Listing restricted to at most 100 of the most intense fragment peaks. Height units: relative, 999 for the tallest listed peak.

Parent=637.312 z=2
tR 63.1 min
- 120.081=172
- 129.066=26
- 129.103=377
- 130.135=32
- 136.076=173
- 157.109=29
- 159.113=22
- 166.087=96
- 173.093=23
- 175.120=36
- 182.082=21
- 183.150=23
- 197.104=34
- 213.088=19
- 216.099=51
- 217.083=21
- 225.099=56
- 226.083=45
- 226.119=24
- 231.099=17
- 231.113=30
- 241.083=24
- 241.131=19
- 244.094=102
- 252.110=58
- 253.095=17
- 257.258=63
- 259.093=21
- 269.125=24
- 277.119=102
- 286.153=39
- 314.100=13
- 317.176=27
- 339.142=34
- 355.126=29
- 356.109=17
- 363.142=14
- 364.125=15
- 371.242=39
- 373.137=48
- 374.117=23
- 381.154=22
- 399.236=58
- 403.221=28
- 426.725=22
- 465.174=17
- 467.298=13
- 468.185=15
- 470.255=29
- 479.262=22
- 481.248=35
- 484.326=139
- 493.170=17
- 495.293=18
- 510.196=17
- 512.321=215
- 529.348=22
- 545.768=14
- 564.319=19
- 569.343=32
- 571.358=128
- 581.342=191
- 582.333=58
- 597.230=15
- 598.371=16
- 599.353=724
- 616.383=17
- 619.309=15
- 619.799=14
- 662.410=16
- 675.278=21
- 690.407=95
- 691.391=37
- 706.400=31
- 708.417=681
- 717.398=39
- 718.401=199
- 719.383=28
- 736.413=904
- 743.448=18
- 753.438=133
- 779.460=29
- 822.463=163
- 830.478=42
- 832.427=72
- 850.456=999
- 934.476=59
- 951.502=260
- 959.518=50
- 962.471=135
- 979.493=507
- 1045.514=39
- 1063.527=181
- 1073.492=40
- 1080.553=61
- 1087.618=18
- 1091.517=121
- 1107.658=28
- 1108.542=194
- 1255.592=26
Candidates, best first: {"RELLSHNEEF": "99%"}
Modified residues: none
Chemical formula: C55H84N16O19
Intensity explained: 74%
Backbone bonds with an ion: 8 of 9
Protein's organism: Homo sapiens
Ion assignments: y1 166.09; y5 675.28; b2 286.15; b3 399.24; b4 512.32; b5 599.35; b6 736.41; b7 850.46; b8 979.49; b9 1108.54; y2-H2O 277.12; b2-NH3 269.13; b4-NH3 495.29; b5-H2O 581.34; b6-H2O 718.40; b6-NH3 719.38; b8-NH3 962.47; b8-H2O++ 481.25; b9-NH3 1091.52; b9-H2O++ 545.77; a3 371.24; a4 484.33; a5 571.36; a6 708.42; a7 822.46; a8 951.50; a9 1080.55; internal SH-CO 197.10; internal NE-CO 216.10; internal SH 225.10; internal NE-H2O 226.08; internal EE-CO 231.10; internal EE-H2O 241.08; internal NE 244.09; internal HN 252.11; internal EE 259.09; internal SHN 339.14; internal NEE-H2O 355.13; internal HNE-H2O 363.14; internal NEE 373.14; internal HNE 381.15; internal SHNE 468.19; internal HNEE 510.20; F immonium 120.08

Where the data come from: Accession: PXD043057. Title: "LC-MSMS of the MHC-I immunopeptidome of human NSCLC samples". The sample was taken from Homo sapiens. Proteolytic digestion was not part of the sample preparation. Spectra from orbitrap.